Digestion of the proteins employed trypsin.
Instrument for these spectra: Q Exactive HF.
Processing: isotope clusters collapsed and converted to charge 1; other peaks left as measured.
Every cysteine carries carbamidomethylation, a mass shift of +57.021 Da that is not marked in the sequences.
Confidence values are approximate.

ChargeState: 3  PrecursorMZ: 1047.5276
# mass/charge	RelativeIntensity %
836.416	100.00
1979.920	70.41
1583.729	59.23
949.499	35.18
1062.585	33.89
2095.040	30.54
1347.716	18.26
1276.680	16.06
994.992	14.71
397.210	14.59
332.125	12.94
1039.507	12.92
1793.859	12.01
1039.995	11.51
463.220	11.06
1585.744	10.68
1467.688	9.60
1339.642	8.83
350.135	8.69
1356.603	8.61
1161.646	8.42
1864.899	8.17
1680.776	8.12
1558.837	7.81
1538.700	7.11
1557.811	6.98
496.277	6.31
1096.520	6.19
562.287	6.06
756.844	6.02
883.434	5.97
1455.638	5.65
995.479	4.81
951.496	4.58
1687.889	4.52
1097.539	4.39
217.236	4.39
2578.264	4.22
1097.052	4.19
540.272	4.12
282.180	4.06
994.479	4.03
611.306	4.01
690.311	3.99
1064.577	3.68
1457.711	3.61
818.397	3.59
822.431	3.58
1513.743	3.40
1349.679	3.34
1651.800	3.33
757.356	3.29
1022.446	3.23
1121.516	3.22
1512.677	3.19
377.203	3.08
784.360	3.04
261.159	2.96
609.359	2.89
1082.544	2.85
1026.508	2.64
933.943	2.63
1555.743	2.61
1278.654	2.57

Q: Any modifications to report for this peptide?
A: No reportable modification.

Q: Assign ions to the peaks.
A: 377.203 y3 +TEK, 540.272 y4 +Y, 611.306 y5 +A, 836.416 y8 +PGA, 949.499 y9 +L, 1062.585 y10 +I, 1161.646 y11 +V, 1276.680 y12 +D, 1347.716 y13 +A, 350.135 b3 +DSF, 463.220 b4 +I, 562.287 b5 +V, 1356.603 b12, 1512.677 b14 +VG, 756.844 b14++, 1583.729 b15 +A, 1680.776 b16 +P, 1793.859 b17 +I, 1864.899 b18 +A, 1979.920 b19 +D, 1039.995 b20++ +V, 818.397 y8-H2O, 332.125 b3-H2O, 261.159 internal FI, 282.180 internal API, 397.210 internal PIAD, 496.277 internal PIADV, 609.359 internal PIADVI

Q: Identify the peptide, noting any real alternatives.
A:
- DSFIVYQGHHGDVGAPIADVILPGAAYTEK, 0.99

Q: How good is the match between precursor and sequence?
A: Calculation gives m/z 1047.5278, hence an error of -0.2 ppm.